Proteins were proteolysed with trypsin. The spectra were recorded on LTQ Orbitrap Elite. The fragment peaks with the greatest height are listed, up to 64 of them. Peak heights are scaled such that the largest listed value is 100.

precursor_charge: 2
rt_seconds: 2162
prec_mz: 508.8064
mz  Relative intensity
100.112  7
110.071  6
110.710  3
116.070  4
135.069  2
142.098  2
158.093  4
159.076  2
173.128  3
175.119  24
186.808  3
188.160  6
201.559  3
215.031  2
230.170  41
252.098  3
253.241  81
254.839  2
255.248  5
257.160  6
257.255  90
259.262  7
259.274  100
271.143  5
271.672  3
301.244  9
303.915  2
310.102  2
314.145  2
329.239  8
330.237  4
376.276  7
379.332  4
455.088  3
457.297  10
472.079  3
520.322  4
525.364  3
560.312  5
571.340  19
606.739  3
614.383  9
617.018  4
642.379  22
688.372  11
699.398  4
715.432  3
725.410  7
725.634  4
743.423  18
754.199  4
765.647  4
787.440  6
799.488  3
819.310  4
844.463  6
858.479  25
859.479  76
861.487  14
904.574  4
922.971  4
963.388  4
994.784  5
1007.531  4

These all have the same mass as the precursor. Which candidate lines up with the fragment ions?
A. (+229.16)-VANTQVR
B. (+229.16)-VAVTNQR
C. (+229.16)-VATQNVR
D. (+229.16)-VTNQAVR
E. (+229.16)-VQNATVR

E. b and y ions matched to peaks: 4 for A, 3 for B, 4 for C, 4 for D and 8 for E.

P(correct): 0.98
Assignments:
- 230.170: tag ion
- 175.119: y1
- 642.379: b4
- 571.340: b3
- 743.423: b5
- 688.372: y6
- 457.297: b2
- 301.244: a1
- 614.383: a4
- 329.239: b1
- 725.410: b5-H2O
- 257.160: y2-NH3
- 560.312: y5
- 158.093: y1-NH3
- 715.432: a5